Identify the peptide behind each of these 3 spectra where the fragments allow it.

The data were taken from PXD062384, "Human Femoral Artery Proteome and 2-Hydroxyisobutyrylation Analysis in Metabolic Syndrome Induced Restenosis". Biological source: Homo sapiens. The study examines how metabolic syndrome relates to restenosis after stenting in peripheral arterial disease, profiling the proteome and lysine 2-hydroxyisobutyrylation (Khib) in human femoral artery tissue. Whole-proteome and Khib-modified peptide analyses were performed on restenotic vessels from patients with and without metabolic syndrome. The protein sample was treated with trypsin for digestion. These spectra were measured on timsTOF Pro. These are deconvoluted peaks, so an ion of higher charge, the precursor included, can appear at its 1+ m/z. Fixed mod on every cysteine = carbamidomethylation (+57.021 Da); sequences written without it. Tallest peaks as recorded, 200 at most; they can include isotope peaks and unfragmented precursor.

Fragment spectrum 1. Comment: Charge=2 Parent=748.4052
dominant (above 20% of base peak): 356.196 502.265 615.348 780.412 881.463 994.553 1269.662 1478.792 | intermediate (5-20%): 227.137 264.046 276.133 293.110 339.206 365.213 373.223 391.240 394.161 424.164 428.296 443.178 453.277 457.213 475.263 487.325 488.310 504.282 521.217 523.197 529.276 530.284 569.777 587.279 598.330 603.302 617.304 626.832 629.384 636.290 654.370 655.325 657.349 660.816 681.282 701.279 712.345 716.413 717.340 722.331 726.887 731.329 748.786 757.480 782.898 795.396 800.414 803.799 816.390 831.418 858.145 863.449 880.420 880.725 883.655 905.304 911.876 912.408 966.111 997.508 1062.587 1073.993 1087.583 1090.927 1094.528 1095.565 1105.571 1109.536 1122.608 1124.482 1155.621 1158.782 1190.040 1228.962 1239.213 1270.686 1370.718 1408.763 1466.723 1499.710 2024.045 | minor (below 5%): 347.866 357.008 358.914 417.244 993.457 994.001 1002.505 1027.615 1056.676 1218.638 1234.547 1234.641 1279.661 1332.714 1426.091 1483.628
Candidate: (+26)-VTFQLTYEEVLK [0.85]
Intensity explained: 37%
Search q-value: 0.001
Fragment ions: 488.310: y4, 780.412: y6, 881.463: y7, 994.553: y8, 1122.608: y9, 1269.662: y10, 1370.718: y11, 227.137: b2, 502.265: b4, 615.348: b5, 863.449: y7-18, 1105.571: y9-17, 626.832: y10-17(2+), 356.196: b3-18, 598.330: b5-17, 394.161: internal TYE

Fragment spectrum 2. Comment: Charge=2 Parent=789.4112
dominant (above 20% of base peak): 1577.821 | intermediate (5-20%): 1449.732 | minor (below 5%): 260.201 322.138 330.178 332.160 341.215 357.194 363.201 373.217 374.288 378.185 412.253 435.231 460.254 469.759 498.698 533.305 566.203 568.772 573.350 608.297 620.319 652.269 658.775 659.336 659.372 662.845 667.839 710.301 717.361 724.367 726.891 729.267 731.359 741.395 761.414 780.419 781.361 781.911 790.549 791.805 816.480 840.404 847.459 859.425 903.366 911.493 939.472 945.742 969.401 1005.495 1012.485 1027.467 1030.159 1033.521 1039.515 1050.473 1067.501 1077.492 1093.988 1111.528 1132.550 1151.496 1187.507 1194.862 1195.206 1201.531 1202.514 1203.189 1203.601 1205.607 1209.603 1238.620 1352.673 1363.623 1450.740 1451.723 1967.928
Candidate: KPFSIEDVEVAPPK plus a sodium ion in place of a proton (+21.982 Da), site not determined [0.40]
Fragment ions: 341.215: y3, 412.253: y4, 761.414: y7, 1005.495: y9, 1205.607: y11, 1352.673: y12, 1449.732: y13, 373.217: b3, 460.254: b4, 573.350: b5, 1067.501: b9, 667.839: b12(2+), 859.425: y8-17, 1050.473: b9-17, 1039.515: a9, 780.419: precursor-18(2+), 1577.821: precursor, 1450.740: y13 isotope

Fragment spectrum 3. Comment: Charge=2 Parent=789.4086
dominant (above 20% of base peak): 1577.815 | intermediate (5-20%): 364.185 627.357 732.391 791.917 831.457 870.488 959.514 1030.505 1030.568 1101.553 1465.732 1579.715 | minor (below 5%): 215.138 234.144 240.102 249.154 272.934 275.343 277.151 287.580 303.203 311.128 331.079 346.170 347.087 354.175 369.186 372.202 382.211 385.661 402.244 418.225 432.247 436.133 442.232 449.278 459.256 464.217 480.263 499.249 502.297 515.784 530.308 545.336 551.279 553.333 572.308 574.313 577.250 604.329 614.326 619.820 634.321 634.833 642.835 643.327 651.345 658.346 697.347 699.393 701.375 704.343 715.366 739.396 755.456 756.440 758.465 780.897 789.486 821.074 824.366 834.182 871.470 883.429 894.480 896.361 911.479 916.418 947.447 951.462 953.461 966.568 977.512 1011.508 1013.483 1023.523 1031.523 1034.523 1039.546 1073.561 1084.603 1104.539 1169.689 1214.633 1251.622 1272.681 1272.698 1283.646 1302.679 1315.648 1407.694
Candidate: LYSIACDKPQQVR [0.99]
Intensity explained: 52%
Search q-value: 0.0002
Fragment ions: 402.244: y3, 530.308: y4, 627.357: y5, 755.456: y6, 870.488: y7, 1030.505: y8, 1101.553: y9, 551.279: y9(2+), 1214.633: y10, 651.345: y11(2+), 277.151: b2, 364.185: b3, 951.462: b8, 1013.483: y8-17, 1283.646: y11-18, 642.835: y11-17(2+), 346.170: b3-18, 459.256: b4-18, 780.897: precursor-17(2+), 1577.815: precursor, 354.175: internal PQQ